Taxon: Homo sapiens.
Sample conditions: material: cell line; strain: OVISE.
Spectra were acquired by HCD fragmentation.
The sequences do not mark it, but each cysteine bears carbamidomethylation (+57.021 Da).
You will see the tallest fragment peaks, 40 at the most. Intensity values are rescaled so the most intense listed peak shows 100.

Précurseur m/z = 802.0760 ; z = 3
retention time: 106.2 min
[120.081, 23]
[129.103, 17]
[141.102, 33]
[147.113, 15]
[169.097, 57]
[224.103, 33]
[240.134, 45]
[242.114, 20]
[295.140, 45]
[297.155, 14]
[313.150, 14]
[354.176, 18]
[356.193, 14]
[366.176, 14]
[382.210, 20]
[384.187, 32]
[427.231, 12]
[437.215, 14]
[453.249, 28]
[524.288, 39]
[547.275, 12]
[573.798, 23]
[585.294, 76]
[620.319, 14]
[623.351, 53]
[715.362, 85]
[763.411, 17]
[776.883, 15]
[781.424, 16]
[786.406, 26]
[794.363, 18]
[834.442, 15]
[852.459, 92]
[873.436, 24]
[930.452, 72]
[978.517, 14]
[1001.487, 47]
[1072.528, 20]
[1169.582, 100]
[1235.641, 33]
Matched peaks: {"y13": 1169.582, "b11": 852.459, "y7": 715.362, "y13++": 585.294, "y10": 930.452, "b2": 169.097, "b8": 623.351, "y11": 1001.487, "internal AAP": 240.134, "b7": 524.288, "internal PGS-H2O": 224.103, "a2": 141.102, "b16": 1235.641, "internal PGSAA": 384.187, "b6": 453.249, "y8": 786.406, "y9": 873.436, "y12": 1072.528, "internal PGS": 242.114, "b5": 354.176, "y1-H2O": 129.103, "b10-H2O": 763.411, "b10": 781.424, "b11-H2O": 834.442, "y1": 147.113, "y18++": 776.883, "internal APGS": 313.150, "y9++": 437.215, "internal AAPG": 297.155, "y5": 547.275}
Assignment: PAGGAVAVSAAPGSAAPAAGSAPAAAEEK
Estimated probability: 0.99
PTMs: none | Elemental formula: C102H166N30O37 | Error: +1.3 ppm | Intensity explained: 84% | Bond coverage: 16 of 28 | Order taken from the database: P1-A2, G3-A5, S9-A10, P12-A16, P23-A24, A25-E28